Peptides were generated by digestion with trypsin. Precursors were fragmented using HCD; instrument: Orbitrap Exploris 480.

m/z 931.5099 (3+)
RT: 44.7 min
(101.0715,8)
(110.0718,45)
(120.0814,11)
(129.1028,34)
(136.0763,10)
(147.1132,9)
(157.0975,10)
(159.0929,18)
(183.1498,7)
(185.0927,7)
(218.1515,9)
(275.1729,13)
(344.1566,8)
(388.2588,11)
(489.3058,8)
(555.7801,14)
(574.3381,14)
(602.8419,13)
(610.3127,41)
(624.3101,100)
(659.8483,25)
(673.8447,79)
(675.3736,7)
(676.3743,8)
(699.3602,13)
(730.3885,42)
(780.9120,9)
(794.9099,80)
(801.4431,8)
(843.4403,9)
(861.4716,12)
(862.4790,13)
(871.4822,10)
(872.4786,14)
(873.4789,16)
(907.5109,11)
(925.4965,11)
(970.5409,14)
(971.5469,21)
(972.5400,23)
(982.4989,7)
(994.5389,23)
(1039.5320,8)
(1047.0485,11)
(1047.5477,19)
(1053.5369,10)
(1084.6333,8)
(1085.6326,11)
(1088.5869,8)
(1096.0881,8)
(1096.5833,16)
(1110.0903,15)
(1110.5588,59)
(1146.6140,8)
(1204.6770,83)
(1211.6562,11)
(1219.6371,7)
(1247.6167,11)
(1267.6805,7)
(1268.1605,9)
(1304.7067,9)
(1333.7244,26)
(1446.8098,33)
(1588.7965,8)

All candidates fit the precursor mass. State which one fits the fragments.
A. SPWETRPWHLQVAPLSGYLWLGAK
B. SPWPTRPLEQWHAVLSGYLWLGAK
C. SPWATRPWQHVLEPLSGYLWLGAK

(C)

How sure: highly likely
Fragment matches: imm(Q) 101.07, imm(H) 110.07, y1-18 129.10, imm(Y) 136.08, y1 147.11, a2 157.10, imm(W) 159.09, b2 185.09, y2 218.15, y3 275.17, y4 388.26, b9^2 555.78, y5 574.34, y11^2 602.84, b10^2 624.31, b11^2 673.84, b6 699.36, b12^2 730.39, b13^2 794.91, b14^2 843.44, y8 907.51, p-18^3 925.50, b8 982.50, y9 994.54, b18^2 1053.54, b19^2 1110.09, b9 1110.56, y11 1204.68, y21^2 1211.66, b10 1247.62, y22^2 1304.71, y12 1333.72, y13 1446.81, b13 1588.80